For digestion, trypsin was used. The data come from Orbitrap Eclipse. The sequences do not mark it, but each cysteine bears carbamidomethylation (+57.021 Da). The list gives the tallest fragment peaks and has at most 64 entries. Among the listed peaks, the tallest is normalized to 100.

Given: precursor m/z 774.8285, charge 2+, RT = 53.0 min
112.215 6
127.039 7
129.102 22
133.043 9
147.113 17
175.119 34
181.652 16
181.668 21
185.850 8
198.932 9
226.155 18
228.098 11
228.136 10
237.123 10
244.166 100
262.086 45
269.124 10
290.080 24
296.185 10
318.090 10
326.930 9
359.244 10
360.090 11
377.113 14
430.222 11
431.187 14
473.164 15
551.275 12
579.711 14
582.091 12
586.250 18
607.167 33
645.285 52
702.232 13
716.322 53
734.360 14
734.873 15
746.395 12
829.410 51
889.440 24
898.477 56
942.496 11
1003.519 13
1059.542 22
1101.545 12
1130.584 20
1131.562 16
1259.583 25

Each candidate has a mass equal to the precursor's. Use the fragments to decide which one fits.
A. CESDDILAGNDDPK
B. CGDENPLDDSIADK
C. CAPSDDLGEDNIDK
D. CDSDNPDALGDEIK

The answer is A. Match counts for b and y ions: 10 for A, 1 for B, 1 for C and 1 for D.

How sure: almost certain, 99%
Annotation: 129.10 is y1-H2O; 133.04 is a1; 147.11 is y1; 226.16 is y2-H2O; 244.17 is y2; 262.09 is a2; 290.08 is b2; 377.11 is b3; 607.17 is b5; 645.29 is y6; 702.23 is b6-H2O; 716.32 is y7; 829.41 is y8; 942.50 is y9; 1259.58 is y12